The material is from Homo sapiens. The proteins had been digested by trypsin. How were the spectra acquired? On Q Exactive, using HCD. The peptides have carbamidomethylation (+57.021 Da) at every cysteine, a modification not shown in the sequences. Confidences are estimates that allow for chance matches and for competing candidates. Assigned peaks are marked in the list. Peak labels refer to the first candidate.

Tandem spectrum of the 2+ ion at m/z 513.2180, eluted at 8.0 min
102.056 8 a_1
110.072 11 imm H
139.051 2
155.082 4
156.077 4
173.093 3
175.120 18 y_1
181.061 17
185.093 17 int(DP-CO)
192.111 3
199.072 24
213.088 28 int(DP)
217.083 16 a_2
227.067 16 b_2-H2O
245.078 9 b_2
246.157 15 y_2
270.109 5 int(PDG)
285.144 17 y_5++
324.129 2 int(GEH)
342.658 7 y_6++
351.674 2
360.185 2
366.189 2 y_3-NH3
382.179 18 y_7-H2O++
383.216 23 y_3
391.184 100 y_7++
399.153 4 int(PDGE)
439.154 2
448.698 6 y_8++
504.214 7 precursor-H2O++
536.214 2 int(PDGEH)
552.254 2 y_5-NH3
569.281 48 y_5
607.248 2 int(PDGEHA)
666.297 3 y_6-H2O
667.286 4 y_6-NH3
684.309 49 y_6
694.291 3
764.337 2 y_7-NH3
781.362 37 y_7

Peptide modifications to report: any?
No.

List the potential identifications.
EDPDGEHAR, 99%